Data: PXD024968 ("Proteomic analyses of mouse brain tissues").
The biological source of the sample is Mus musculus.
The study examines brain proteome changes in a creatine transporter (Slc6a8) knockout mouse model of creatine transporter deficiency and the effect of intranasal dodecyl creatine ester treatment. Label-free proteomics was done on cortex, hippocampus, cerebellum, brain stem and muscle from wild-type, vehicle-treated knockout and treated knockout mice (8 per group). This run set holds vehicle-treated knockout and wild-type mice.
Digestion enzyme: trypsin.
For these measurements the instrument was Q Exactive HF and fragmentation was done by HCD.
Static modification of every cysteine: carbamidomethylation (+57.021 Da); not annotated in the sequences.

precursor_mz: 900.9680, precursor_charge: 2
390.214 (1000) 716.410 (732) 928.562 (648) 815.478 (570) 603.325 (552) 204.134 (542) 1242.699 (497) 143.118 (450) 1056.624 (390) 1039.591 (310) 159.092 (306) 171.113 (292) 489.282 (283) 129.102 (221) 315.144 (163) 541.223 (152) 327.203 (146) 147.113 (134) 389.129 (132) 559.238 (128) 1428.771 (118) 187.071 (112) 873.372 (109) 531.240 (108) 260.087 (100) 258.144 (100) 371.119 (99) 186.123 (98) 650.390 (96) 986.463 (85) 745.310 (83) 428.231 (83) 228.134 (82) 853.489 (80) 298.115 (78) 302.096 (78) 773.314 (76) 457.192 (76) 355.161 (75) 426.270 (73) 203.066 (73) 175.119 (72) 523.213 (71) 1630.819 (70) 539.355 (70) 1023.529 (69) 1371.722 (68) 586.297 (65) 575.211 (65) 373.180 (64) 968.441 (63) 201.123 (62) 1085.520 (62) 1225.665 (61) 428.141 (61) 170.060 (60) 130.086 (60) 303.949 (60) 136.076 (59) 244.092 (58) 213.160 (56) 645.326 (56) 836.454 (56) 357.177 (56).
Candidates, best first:
1. GLSDGEWQLVLNVWGK | 99%
Modified residues: none
Chemical formula: C83H125N21O24
Mass error: +0.5 ppm
Bonds covered: 13 of 15
Protein match: Myoglobin (Mb, P04247)
Taxon: Mus musculus
Neutral mass: 1799.921 Da
Fragment ions: 129.102 y1-18 | 130.086 y1-17 | 143.118 a2 | 147.113 y1 | 159.092 imm W | 171.113 b2 | 186.123 y2-18 | 187.071 internal GE | 201.123 internal LS | 203.066 internal SD | 204.134 y2 | 213.160 internal LV | 228.134 internal LN | 258.144 b3 | 260.087 internal SDG | 302.096 internal DGE | 315.144 internal WQ | 327.203 internal VLN | 355.161 b4-18 | 389.129 internal SDGE | 390.214 y3 | 426.270 internal VLNV | 428.231 internal WQL | 489.282 y4 | 531.240 a6 | 541.223 b6-18 | 559.238 b6 | 586.297 y5-17 | 603.325 y5 | 716.410 y6 | 745.310 b7 | 815.478 y7 | 873.372 b8 | 928.562 y8 | 968.441 b9-18 | 986.463 b9 | 1039.591 y9-17 | 1056.624 y9 | 1085.520 b10 | 1225.665 y10-17 | 1242.699 y10 | 1428.771 y12 | 1630.819 y14